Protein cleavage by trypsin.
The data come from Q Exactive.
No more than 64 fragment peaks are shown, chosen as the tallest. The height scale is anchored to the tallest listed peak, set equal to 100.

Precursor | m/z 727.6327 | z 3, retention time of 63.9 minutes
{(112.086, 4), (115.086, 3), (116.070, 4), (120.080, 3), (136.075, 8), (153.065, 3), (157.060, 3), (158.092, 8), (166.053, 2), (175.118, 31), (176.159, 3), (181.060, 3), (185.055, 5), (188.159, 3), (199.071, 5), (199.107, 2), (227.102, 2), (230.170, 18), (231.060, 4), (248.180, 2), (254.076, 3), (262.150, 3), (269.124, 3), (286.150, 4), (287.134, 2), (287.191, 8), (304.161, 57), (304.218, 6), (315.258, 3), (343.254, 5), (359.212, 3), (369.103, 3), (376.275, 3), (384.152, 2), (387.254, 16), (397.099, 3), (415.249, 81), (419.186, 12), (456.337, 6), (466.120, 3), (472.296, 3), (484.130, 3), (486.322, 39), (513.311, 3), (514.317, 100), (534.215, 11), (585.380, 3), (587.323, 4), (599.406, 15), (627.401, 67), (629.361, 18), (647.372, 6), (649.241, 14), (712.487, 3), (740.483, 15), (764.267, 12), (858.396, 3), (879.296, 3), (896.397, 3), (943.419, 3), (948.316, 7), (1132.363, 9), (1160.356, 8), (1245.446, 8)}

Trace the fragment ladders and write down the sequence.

The precursor, m/z 727.6327 with charge state 3+, has neutral mass 2179.876 Da.

y series read C-terminus first; origin at water plus a proton (19.018):
y1 175.118: +156.100 = R
y2 304.161: +129.043 = E
y3 419.186: +115.025 = D
y4 534.215: +115.029 = D
y5 649.241: +115.026 = D
y6 764.267: +115.026 = D
y7 879.296: +115.029 = D
Intact peptide (MH+) less the final y ion: 1301.59 = an unread stretch

b series from the N-terminal end, starting value H+ (1.007):
b1 287.191: +286.184 = G with the terminal +229.16
b2 415.249: +128.058 = Q
b3 514.317: +99.068 = V
b4 627.401: +113.084 = L/I
b5 740.483: +113.082 = L/I

Given the precursor mass, the b ion at 740.483 and the y ion at 879.296 break bonds that are 562.11 apart: an unread stretch

From these steps alone: [TMT6plex]-GQVLL[gap 562.11]DDDDDER. L stands for leucine or isoleucine, which have the same mass.

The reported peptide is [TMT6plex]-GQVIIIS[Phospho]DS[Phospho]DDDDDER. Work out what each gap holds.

IS[Phospho]DS[Phospho] accounts for the 562.11 gap (calc. 562.108).
The peptide's calculated mass is 2179.876 Da.

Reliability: almost certain, 99%
Matched peaks:
  514.317 b3
  415.249 b2
  627.401 b4
  304.161 y2
  486.322 a3
  175.118 y1
  230.170 tag ion
  387.254 a2
  599.406 a4
  740.483 b5
  649.241 y5
  419.186 y3
  764.267 y6
  534.215 y4
  287.191 b1
  158.092 y1-NH3
  948.316 y8-H3PO4
  112.086 immonium R-NH3
  286.150 y2-H2O
  231.060 int. DD
  879.296 y7
  712.487 a5
  287.134 y2-NH3